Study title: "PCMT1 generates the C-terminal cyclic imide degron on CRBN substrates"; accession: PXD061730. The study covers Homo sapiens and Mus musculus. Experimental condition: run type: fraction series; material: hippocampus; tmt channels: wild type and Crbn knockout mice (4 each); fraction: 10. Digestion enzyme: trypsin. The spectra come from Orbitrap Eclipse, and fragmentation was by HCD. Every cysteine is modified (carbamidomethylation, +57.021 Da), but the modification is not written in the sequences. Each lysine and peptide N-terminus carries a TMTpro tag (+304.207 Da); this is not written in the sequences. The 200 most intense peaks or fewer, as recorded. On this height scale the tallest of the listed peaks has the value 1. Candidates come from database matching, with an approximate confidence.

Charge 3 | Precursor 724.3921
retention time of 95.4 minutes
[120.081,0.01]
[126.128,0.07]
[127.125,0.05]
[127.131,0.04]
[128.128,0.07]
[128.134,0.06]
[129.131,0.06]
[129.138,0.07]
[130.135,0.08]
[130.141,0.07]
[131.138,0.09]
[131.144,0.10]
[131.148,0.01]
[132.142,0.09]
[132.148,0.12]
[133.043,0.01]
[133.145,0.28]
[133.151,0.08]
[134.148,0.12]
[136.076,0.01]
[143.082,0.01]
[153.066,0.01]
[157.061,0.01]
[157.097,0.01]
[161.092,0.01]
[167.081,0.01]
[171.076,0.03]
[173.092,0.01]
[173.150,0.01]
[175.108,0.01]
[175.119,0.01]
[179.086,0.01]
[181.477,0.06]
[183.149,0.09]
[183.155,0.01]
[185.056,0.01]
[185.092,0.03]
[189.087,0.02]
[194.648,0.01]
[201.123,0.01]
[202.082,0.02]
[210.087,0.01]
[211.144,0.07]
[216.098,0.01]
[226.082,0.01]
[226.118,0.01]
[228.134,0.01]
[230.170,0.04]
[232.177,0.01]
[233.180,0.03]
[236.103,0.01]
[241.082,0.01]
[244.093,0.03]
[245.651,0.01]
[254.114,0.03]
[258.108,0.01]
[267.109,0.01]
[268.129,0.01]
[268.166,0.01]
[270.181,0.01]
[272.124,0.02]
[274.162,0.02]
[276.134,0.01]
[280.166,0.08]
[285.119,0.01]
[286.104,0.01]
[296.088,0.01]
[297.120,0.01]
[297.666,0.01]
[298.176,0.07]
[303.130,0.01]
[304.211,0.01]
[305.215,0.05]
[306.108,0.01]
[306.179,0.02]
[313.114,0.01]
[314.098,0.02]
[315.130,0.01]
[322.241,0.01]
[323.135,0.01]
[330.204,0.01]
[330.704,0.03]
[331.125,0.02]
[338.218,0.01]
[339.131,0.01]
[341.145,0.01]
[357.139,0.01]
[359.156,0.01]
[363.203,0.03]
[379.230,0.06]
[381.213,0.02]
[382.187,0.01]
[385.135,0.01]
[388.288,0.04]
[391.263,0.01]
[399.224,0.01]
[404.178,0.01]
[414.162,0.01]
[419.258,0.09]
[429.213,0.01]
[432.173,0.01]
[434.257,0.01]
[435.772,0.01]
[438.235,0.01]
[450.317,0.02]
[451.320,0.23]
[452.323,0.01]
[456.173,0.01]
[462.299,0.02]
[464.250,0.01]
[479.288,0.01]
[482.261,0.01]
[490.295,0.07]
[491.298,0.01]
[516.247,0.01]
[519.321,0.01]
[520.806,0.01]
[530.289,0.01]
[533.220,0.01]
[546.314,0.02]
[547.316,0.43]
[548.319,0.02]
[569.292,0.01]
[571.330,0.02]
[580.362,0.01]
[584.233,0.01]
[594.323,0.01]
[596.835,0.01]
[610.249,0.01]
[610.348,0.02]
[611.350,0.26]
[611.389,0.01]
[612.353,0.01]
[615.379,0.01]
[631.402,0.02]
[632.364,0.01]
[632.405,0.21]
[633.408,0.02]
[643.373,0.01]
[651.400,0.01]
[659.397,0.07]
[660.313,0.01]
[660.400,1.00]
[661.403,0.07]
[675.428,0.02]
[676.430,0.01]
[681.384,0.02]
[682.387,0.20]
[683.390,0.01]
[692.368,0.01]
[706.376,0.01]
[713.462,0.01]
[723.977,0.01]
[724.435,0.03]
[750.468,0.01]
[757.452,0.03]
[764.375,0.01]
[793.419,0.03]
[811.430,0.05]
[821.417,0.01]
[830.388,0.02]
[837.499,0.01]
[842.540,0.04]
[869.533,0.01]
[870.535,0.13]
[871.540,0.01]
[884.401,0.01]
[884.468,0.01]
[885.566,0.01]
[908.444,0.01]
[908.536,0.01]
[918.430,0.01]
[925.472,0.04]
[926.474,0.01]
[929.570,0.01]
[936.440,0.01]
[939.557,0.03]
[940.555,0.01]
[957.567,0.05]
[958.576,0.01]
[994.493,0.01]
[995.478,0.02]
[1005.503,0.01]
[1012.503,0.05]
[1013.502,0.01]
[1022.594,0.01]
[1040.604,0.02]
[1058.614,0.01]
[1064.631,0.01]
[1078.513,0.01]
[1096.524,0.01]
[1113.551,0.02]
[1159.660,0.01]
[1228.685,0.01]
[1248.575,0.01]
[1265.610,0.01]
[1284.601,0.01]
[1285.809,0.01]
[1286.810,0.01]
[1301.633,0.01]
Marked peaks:
126.128  reporter
127.125  reporter
127.131  reporter
128.128  reporter
128.134  reporter
129.131  reporter
129.138  reporter
130.135  reporter
130.141  reporter
131.138  reporter
131.144  reporter
131.148  reporter
132.142  reporter
132.148  reporter
133.043  imm C(cam)
133.145  reporter
133.151  reporter
134.148  reporter
161.092  int. ST-CO
171.076  int. ST-H2O
183.149  int. LP-CO
189.087  int. ST
201.123  int. LS
202.082  int. SN
211.144  int. LP
216.098  int. NE-CO
226.082  int. NE-H2O
244.093  int. NE
268.166  int. GLP
280.166  int. PLS-H2O
285.119  int. TSN-H2O
297.120  int. NEA-H2O
297.666  y2-NH3++
298.176  int. PLS
303.130  int. TSN
305.215  tag ion
306.179  y2++
313.114  int. SNE-H2O
315.130  int. NEA
331.125  int. SNE
391.263  a1
399.224  int. PLST
404.178  int. TTSN
419.258  b1
432.173  int. TSNE
451.320  y1
452.323  y1 isotope
462.299  a2
490.295  b2
491.298  b2 isotope
519.321  a3
530.289  b3-NH3
547.316  b3
548.319  b3 isotope
594.323  y2-NH3
611.350  y2
612.353  y2 isotope
632.405  a4
633.408  a4 isotope
643.373  b4-NH3
660.400  b4
661.403  b4 isotope
682.387  y3
683.390  y3 isotope
757.452  b5
793.419  y4-H2O
811.430  y4
842.540  a6
870.535  b6
871.540  b6 isotope
908.444  y5-NH3
925.472  y5
926.474  y5 isotope
929.570  a7
939.557  b7-H2O
940.555  b7-H2O isotope
957.567  b7
958.576  b7 isotope
994.493  y6-H2O
995.478  y6-NH3
1012.503  y6
1013.502  y6 isotope
1040.604  b8-H2O
1058.614  b8
1096.524  y7-NH3
1113.551  y7
1159.660  b9
1228.685  b10-H2O
1284.601  y9-NH3
1301.633  y9
Peptide: NAGLPLSTTSNEACK
Chance of being right: 0.99
Elemental formula: C79[13C]14H157N21[15N]4O31S
Backbone bonds with an ion: 14 of 14
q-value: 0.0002
Protein: Tetratricopeptide repeat protein 38 (Ttc38, A3KMP2)
Species: Mus musculus
Observed mass: 2170.154 Da
Residues whose order the peaks leave open: none